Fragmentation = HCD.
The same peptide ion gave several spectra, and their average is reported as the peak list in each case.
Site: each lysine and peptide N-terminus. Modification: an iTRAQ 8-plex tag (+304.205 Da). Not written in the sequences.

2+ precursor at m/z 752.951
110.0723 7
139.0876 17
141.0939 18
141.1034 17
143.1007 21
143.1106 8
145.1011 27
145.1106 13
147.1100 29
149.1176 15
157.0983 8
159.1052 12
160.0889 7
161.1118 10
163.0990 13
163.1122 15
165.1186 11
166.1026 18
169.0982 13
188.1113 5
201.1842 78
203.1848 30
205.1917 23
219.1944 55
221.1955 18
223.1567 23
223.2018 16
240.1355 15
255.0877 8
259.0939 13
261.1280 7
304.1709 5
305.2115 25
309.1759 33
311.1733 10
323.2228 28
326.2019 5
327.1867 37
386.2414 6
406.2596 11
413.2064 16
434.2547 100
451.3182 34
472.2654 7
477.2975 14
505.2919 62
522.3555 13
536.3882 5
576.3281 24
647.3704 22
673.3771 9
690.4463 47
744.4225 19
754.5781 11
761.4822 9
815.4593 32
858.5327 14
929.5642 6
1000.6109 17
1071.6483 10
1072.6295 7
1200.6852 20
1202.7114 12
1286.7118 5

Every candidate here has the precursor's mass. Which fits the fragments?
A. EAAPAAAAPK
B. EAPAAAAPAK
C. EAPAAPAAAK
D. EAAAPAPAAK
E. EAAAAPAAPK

D, which is EAAAPAPAAK.

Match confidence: confident, 99%
Fragment annotation:
434.25,b1
505.29,b2
690.45,y4
451.32,y1
815.46,b6
305.21,cleaved tag
576.33,b3
647.37,b4
744.42,b5
1000.61,y8
240.14,internal AAP
477.30,a2
858.53,y6
522.36,y2
406.26,a1
1071.65,y9
311.17,internal AAAP
761.48,y5
929.56,y7